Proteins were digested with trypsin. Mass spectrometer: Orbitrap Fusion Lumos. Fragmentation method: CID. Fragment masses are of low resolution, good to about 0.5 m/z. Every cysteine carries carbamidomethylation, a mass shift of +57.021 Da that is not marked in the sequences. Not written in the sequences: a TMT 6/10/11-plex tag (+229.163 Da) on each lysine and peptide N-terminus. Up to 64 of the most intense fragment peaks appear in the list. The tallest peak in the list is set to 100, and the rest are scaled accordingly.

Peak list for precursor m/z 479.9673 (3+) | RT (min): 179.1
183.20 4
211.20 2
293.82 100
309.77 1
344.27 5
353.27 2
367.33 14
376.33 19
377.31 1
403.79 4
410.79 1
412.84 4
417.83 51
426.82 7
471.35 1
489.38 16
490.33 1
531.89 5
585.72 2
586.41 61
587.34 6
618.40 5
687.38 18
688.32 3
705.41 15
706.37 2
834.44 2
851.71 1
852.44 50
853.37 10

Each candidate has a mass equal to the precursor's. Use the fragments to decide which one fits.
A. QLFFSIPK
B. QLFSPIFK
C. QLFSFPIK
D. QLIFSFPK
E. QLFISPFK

The answer is QLFSFPIK, option C. A count of matched b and y ions gives 7 for A, 6 for B, 10 for C, 2 for D and 4 for E.

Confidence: 99%
Ions assigned:
293.82 y_3^2+
586.41 y_3
417.83 b_5-H2O^2+
852.44 b_5
376.33 y_1
687.38 b_4-H2O
489.38 y_2
705.41 b_4
367.33 y_4^2+
853.37 b_5 isotope
426.82 b_5^2+
587.34 y_3 isotope
344.27 b_4-H2O^2+
618.40 b_3
688.32 b_4-H2O isotope
834.44 b_5-H2O
353.27 b_4^2+
706.37 b_4 isotope
490.33 y_2 isotope
377.31 y_1 isotope